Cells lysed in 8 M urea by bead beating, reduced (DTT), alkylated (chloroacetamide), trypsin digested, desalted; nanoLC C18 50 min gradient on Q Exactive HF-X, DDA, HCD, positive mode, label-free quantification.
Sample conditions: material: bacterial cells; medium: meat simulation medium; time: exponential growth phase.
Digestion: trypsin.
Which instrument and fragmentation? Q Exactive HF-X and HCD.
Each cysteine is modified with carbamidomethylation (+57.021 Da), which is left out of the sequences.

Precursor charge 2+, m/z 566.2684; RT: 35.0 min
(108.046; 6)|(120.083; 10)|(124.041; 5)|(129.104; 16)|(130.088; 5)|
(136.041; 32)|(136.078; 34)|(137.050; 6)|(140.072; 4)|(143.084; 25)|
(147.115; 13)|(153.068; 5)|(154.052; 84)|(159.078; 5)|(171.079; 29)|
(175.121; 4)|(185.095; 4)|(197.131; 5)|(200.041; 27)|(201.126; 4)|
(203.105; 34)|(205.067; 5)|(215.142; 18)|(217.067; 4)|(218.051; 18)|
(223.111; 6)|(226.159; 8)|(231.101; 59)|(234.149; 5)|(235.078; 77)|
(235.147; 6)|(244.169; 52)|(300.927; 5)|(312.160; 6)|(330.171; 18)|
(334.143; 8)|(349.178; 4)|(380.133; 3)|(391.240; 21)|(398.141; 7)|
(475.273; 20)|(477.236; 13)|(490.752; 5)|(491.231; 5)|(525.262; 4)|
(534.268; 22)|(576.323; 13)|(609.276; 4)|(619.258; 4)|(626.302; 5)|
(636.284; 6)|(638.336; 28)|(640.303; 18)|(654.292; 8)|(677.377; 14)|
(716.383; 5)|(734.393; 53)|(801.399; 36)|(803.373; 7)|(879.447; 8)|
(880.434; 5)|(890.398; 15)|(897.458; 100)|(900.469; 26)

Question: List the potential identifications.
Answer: SM(ox)YGTGQFPK
Match probability: 99%

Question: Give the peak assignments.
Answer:
* 897.458 = y8
* 235.078 = b2
* 734.393 = y7
* 244.169 = y2
* 136.078 = immonium Y
* 171.079 = b2-64
* 534.268 = precursor-64^2
* 391.240 = y3
* 129.104 = y1-18
* 677.377 = y6
* 576.323 = y5
* 147.115 = y1
* 120.083 = immonium F
* 879.447 = y8-18
* 226.159 = y2-18
* 334.143 = b3-64
* 398.141 = b3
* 880.434 = y8-17
* 716.383 = y7-18
* 130.088 = y1-17
* 217.067 = b2-18
* 380.133 = b3-18
Looks chimeric with: TEVYYGGVSR, 2+, precursor 565.79. Ions: y1 175.121, b2 231.101, b3 330.171, y5 475.273, y6 638.336, y7 801.399, y8 900.469